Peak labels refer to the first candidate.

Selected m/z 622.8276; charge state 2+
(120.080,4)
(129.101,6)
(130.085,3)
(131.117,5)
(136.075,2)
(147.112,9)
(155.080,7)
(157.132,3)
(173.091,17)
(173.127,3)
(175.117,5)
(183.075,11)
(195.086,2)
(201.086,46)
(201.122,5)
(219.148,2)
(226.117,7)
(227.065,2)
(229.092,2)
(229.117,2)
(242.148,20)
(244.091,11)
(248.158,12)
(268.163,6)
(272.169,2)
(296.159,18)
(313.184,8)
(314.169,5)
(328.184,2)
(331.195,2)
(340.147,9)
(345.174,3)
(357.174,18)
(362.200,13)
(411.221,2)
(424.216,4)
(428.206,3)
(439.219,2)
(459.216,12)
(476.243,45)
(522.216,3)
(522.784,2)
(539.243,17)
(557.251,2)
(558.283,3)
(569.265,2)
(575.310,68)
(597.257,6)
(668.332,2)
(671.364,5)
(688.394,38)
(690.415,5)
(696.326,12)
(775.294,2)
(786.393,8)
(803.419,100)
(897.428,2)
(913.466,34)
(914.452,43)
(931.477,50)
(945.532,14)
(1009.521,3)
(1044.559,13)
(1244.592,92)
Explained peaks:
147.112: y1 +K
248.158: y2 +T
362.200: y3 +N
476.243: y4 +N
575.310: y5 +V
688.394: y6 +I
803.419: y7 +D
931.477: y8 +Q
1044.559: y9 +L
522.784: y9++
201.086: b2 +EA
314.169: b3 +L
557.251: b5 +QD
129.101: y1-H2O
130.085: y1-NH3
345.174: y3-NH3
459.216: y4-NH3
558.283: y5-NH3
671.364: y6-NH3
786.393: y7-NH3
913.466: y8-H2O
914.452: y8-NH3
183.075: b2-H2O
296.159: b3-H2O
424.216: b4-H2O
539.243: b5-H2O
173.091: a2
201.122: int(DI-CO)
229.092: int(NN)
229.117: int(DI)
242.148: int(LQ)
244.091: int(QD)
313.184: int(ALQ)
328.184: int(DIV)
357.174: int(LQD)
Matches:
1. EALQDIVNNTK	very high, 99%
Mods: none; Bonds covered: 9 of 10; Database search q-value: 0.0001; Protein: 26S proteasome non-ATPase regulatory subunit 2 homolog A (RPN1A, Q9SIV2); Position in protein: 314-324; Taxon: Arabidopsis thaliana; Measured neutral mass: 1243.641 Da; Order not fixed by the main ion series: E1-A2

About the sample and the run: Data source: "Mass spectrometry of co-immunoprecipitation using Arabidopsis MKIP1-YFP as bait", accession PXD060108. Taxon: Arabidopsis thaliana. Sample conditions: strain: Col-0; extract: anti-YFP co-immunoprecipitate. Protein cleavage by trypsin. These spectra were measured on Q Exactive. Multiply charged fragments may be listed at their singly charged m/z, since the data were charge-deconvoluted.